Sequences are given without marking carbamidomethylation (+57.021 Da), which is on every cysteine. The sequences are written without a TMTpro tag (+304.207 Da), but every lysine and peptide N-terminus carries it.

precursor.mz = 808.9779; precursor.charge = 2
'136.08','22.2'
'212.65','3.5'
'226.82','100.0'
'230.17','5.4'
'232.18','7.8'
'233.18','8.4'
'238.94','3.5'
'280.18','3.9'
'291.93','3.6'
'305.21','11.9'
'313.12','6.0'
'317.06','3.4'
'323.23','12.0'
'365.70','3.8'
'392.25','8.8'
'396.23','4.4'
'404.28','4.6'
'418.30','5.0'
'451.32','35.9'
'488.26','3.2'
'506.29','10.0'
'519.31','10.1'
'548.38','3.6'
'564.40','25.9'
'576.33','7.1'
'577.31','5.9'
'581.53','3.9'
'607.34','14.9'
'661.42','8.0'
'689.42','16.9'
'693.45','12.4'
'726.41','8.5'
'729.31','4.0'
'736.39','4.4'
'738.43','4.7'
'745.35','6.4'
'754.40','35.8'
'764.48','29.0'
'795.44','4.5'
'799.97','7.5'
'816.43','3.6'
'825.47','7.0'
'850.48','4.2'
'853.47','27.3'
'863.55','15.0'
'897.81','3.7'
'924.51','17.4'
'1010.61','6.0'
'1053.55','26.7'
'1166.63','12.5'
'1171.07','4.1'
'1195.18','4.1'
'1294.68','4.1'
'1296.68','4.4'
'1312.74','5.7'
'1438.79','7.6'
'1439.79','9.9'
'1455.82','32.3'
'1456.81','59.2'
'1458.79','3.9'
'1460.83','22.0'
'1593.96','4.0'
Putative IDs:
1) SNTFVAELK (high, 99%)
PTMs: only the fixed ones; Precursor error: -1.1 ppm; Intensity explained: 41%; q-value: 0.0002
Peak identities: 305.21 (intact tag), 392.25 (b1), 451.32 (y1), 506.29 (b2), 564.40 (y2), 607.34 (b3), 693.45 (y3), 726.41 (a4), 736.39 (b4-H2O), 754.40 (b4), 764.48 (y4), 799.97 (prec-H2O++), 825.47 (a5), 853.47 (b5), 863.55 (y5), 924.51 (b6), 1010.61 (y6), 1053.55 (b7), 1166.63 (b8)

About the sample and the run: Peptides were produced with trypsin as the protease. The mass spectrometer used for acquisition was Orbitrap Fusion Lumos.